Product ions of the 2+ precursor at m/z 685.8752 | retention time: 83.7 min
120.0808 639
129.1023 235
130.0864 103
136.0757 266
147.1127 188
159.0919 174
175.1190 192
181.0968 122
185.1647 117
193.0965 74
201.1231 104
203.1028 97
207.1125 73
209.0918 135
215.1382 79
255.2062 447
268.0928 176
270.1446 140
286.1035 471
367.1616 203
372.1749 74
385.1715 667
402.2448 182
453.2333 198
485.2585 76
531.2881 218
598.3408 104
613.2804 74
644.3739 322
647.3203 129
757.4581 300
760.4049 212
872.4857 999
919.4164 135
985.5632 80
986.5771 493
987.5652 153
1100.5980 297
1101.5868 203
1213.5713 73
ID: (ac)-ENVILIEEIEK 80%
Precursor neutral mass: 1369.736 Da
Interpreted peaks: y1-H2O (129.1023), y1-NH3 (130.0864), y1 (147.1127), b2-H2O (268.0928), b2 (286.1035), b3-H2O (367.1616), internal IEE (372.1749), b3 (385.1715), internal LIEE (485.2585), y5 (647.3203), y6 (760.4049), y8 (986.5771)

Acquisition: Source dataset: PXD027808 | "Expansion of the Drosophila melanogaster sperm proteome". The sample was prepared from Drosophila melanogaster. Sample conditions: strain: w1118; material: sperm from seminal vesicles; time: 7 days old; medium: cornmeal medium. Digestion was done with trypsin. Acquisition instrument: Q Exactive.